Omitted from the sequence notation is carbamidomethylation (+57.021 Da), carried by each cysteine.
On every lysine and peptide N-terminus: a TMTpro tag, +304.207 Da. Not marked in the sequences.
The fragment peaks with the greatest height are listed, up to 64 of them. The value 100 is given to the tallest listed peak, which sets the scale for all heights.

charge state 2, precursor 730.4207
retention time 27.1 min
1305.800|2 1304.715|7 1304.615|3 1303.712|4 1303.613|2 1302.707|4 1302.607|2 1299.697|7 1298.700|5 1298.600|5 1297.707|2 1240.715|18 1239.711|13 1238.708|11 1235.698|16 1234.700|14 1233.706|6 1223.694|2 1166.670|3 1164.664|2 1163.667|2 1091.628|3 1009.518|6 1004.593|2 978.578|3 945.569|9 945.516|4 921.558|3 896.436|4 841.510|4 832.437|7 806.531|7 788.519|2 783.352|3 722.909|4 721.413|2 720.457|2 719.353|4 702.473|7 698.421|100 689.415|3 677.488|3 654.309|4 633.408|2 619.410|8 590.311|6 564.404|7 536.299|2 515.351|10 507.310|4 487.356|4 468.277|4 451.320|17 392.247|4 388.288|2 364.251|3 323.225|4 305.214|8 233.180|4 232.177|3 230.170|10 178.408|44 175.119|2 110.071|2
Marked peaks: 451.32 y1+; 564.40 y2+; 677.49 y3+; 806.53 y4+; 921.56 y5+; 392.25 b1+; 654.31 b3+; 783.35 b4+; 896.44 b5+; 1009.52 b6+; 788.52 y4-H2O+; 1004.59 y6-CH4SO+; 590.31 b3-CH4SO+; 719.35 b4-CH4SO+; 832.44 b5-CH4SO+; 945.52 b6-CH4SO+; 364.25 a1+; 698.42 precursor-CH4SO++; 721.41 precursor-H2O++; 305.21 whole tag
Match: SM(ox)DELLK
Conf.: 90%
Lower-ranked matches: -
Molecular formula: C51[13C]14H112N10[15N]4O20S; Theoretical neutral mass: 1458.8249 Da; Matched intensity: 42%; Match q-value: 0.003; Measured neutral mass: 1458.827 Da; Peptide ends: one end was not made by the enzyme; Residues whose order the peaks leave open: none

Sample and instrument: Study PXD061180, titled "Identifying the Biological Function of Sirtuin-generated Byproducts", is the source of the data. Organism of origin: Homo sapiens. The protease here was trypsin. For these measurements the instrument was Orbitrap Fusion Lumos and fragmentation was done by HCD.